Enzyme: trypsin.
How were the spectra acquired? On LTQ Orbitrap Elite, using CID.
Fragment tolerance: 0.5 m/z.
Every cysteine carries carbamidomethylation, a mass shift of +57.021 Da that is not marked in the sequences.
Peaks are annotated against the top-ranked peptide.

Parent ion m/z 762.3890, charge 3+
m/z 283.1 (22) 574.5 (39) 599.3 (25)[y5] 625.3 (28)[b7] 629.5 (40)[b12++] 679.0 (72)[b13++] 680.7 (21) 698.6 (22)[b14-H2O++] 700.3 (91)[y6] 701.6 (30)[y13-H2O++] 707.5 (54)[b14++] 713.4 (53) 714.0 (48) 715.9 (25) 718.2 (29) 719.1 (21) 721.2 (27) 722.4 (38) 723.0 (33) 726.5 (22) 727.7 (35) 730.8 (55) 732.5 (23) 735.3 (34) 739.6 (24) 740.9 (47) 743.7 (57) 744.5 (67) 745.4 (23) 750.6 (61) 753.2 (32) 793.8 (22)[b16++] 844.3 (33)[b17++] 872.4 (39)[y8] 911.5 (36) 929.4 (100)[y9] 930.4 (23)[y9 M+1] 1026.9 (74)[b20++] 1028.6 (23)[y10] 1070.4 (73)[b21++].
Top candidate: SGKAPAILQVYEVGTATM(+15.99)M(+15.99)ASK
Posterior probability: 0.90
Modified residues: oxidation on M18 and oxidation on M19
Chemical formula: C98H165N25O33S2
Mass error: +0.4 ppm
Measured neutral mass: 2284.145 Da
Residues whose order the peaks leave open: S1-I7, L8-E12, T15-A16, M18-A20